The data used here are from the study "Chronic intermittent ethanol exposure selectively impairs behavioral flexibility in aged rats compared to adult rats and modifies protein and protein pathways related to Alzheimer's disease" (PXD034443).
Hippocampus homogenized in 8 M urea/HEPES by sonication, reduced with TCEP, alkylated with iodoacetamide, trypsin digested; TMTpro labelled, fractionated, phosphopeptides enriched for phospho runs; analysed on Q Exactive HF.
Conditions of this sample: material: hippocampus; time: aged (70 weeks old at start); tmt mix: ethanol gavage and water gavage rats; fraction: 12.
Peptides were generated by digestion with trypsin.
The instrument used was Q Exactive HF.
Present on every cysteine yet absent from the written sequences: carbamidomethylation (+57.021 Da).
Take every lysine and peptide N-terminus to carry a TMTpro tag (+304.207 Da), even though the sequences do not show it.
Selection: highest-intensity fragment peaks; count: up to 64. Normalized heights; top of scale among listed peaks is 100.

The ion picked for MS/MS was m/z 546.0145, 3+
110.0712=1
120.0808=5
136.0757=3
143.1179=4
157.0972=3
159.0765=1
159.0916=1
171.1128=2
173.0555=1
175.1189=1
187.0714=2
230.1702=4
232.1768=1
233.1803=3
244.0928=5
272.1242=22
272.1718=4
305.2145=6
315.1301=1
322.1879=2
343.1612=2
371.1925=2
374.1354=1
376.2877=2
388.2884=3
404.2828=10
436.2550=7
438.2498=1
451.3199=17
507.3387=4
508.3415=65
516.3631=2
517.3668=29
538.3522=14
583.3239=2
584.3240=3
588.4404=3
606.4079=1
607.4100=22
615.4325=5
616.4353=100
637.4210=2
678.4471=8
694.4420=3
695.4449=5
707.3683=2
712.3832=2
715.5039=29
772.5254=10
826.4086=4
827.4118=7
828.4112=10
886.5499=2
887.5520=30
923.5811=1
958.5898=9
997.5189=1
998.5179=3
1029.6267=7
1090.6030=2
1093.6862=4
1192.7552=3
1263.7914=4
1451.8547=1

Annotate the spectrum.
451.3199 y1 | 508.3415 y2 | 607.4100 y3 | 678.4471 y4 | 404.2828 b1 | 517.3668 b2 | 616.4353 b3 | 715.5039 b4 | 772.5254 b5 | 887.5520 b6 | 958.5898 b7 | 1029.6267 b8 | 376.2877 a1 | 588.4404 a3 | 143.1179 int. AV-CO | 157.0972 int. VG | 159.0765 int. DA-CO | 171.1128 int. AV | 173.0555 int. GD | 187.0714 int. DA | 244.0928 int. GDA | 272.1242 int. VGD | 315.1301 int. GDAA | 343.1612 int. VGDA | 371.1925 int. VVGD | 305.2145 cleaved tag

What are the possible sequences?
VLVVGDAAVGK
Confidence: 99%